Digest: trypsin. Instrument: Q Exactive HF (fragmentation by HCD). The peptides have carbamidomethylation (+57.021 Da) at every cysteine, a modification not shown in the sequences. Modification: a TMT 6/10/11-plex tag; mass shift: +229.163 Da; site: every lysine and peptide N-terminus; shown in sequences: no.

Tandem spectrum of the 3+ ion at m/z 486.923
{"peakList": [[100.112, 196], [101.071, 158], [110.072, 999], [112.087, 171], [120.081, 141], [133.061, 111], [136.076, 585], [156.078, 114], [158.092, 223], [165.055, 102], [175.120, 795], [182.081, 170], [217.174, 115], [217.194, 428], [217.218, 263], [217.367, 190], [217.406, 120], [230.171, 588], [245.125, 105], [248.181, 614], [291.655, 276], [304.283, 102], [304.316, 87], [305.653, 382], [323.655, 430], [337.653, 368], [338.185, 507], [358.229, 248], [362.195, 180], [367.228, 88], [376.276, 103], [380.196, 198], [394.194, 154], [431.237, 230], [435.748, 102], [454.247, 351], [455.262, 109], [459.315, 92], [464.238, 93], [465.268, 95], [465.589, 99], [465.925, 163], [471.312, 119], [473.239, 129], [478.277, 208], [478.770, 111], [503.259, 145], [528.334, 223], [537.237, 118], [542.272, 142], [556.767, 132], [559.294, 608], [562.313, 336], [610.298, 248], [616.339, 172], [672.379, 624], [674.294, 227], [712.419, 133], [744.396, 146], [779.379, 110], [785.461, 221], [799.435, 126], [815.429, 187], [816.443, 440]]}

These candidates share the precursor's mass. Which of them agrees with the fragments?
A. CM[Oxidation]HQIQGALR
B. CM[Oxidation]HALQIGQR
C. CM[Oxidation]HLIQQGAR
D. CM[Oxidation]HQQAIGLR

CM[Oxidation]HLIQQGAR, choice C. Matched b and y ions per candidate: 5 for A, 5 for B, 9 for C and 5 for D.

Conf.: 99%
Labelled peaks: Q immonium 101.071; H immonium 110.072; R-NH3 immonium 112.087; y1-NH3 158.092; y1 175.120; intact tag 230.171; b3++ 337.653; b4++ 394.194; y4 431.237; prec-CH4SO+++ 465.589; prec-CH4SO+++ isotope 465.925; b2-CH4SO 473.239; b2 537.237; y5-NH3 542.272; y5 559.294; b3-CH4SO 610.298; y6 672.379; b3 674.294; y7 785.461